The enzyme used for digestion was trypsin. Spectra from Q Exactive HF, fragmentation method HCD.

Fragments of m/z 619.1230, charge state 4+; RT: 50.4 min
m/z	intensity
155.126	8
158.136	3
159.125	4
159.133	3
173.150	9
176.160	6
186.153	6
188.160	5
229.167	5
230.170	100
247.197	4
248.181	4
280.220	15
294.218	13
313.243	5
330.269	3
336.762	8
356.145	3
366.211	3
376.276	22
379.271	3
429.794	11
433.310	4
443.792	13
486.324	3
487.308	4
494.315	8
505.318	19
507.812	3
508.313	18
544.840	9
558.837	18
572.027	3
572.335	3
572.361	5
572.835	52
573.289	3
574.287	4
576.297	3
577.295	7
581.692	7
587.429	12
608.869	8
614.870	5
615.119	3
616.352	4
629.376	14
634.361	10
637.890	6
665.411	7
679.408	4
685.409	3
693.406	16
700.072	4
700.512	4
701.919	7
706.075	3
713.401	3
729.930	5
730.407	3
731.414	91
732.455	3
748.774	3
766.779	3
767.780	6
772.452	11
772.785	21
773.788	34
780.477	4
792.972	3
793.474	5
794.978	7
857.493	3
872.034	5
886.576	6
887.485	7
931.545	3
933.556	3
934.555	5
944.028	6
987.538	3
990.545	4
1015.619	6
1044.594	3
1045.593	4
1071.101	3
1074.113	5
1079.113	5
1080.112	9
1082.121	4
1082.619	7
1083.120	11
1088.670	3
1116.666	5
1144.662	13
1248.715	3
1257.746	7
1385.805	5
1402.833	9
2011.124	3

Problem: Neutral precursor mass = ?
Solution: From (m/z − 1.00728) × 4 we get 2472.463 Da.

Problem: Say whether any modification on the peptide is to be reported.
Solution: Yes. Reportable: a TMT 6/10/11-plex tag on the N-terminus, a TMT 6/10/11-plex tag on K1, a TMT 6/10/11-plex tag on K9 and a TMT 6/10/11-plex tag on K13.

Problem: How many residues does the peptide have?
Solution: 13 residues in total.

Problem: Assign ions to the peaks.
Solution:
ion	m/z
y1	376.276
y2	505.318
y3	634.361
y4	731.414
y4++	366.211
y5	1088.670
y5++	544.840
y6++	608.869
y7++	665.411
y8++	729.930
y11++	887.485
y12++	944.028
b1	587.429
b1++	294.218
b2	700.512
b3++	379.271
b4	886.576
b4++	443.792
b5	1015.619
b5++	508.313
b6	1144.662
b6++	572.835
b7	1257.746
b7++	629.376
b8	1385.805
b8++	693.406
b9++	872.034
b9+++	581.692
b12+++	700.072
y2-H2O	487.308
y3-H2O	616.352
y4-H2O	713.401
a6	1116.666
prec-NH3++++	614.870
PEE internal	356.145
QK(+229.16) internal	486.324
intact tag	230.170
prec-NH3++++ M+1	615.119

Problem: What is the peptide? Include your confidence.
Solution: (+229.16)-K(+229.16)IGEEEIQK(+229.16)PEEK(+229.16)
ID confidence: very high, 99%
Other contenders: n/a

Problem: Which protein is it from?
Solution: Splicing factor 3A subunit 1 (SF3A1, Q15459), residues 487 to 499.